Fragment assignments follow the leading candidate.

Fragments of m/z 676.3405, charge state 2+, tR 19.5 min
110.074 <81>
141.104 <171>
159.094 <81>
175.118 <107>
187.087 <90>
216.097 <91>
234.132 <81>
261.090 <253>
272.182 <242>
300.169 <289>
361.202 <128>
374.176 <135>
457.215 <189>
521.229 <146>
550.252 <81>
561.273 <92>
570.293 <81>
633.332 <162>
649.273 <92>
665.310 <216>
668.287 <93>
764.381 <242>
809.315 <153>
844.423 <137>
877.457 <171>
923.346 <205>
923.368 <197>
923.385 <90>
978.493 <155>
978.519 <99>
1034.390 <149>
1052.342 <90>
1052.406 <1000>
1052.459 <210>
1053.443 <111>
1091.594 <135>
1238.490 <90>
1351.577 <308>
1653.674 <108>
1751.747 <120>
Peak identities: 665.310 = y7 | 764.381 = y8 +V | 877.457 = y9 +I | 978.519 = y10 +T | 1091.594 = y11 +L | 261.090 = b2 +ME | 374.176 = b3 +L | 457.215 = b4-H2O | 570.293 = b5-H2O | 216.097 = internal-GSA
Best candidate: MELTIVSEGSASK [strong]
Modifications: none
Calculated monoisotopic mass: 1350.6701 Da
Share of listed intensity explained: 24%
Backbone bonds with an ion: 5 of 12
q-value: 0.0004
Source protein: Severin (TASK_LOCUS8783, A0A0R3WDE3)
Location: 303-315
Neutral mass: 1350.666 Da
Order taken from the database: M1-E2, S7-K13
Further peaks fit a co-eluting peptide: LWENC(cam)QC(cam)WR/2 at m/z 676.29, with 175.118 = y1 | 300.169 = b2 | 521.229 = y3 | 809.315 = y5 | 1052.406 = y7 | 1238.490 = y8

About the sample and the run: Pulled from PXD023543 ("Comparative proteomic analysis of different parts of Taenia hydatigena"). Sample origin: Taenia hydatigena. Proteins were digested with trypsin. Acquired on TripleTOF 5600.